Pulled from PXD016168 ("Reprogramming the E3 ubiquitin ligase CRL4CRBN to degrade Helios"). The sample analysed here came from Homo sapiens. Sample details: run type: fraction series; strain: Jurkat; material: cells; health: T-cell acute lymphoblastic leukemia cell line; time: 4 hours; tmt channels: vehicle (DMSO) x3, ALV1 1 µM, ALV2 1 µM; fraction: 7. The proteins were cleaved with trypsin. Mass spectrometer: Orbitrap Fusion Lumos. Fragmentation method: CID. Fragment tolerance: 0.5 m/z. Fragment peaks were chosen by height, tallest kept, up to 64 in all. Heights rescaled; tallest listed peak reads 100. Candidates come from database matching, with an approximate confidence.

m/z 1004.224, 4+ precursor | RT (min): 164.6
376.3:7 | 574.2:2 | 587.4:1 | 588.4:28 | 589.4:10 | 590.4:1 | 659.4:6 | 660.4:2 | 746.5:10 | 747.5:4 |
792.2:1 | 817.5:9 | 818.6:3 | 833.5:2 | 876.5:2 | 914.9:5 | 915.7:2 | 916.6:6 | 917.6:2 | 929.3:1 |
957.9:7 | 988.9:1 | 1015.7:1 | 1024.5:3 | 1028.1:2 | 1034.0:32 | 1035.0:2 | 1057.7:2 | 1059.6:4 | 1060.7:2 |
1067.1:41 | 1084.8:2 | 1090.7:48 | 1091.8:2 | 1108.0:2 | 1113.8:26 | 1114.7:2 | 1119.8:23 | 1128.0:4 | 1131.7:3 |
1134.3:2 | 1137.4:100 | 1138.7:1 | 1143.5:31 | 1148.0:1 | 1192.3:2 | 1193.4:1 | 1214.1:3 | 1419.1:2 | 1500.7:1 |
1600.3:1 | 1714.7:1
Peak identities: {"588.4": "y3+", "589.4": "y3+ isotope", "746.5": "y5+", "817.5": "y6+", "376.3": "y1+", "916.6": "y7+", "659.4": "y4+", "747.5": "y5+ isotope", "818.6": "y6+ isotope", "660.4": "y4+ isotope", "917.6": "y7+ isotope", "1015.7": "y8+"}
Sequence: (+229.16)-DNDFSYRPNMIC(+57.02)NFLHENEDEEVVASAPDK(+229.16)
How sure: 90%
Modifications: a TMT 6/10/11-plex tag on the N-terminus, carbamidomethylation on C12 and a TMT 6/10/11-plex tag on K30 | Molecular formula: C167[13C]8H263N43[15N]2O59S2 | Theoretical neutral mass: 4012.8613 Da | Intensity explained: 19% | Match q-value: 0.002 | Source protein: General transcription factor 3C polypeptide 6 (GTF3C6, Q969F1) | Protein's organism: Homo sapiens | Neutral mass: 4012.867 Da | Order taken from the database: D1-E22, P28-D29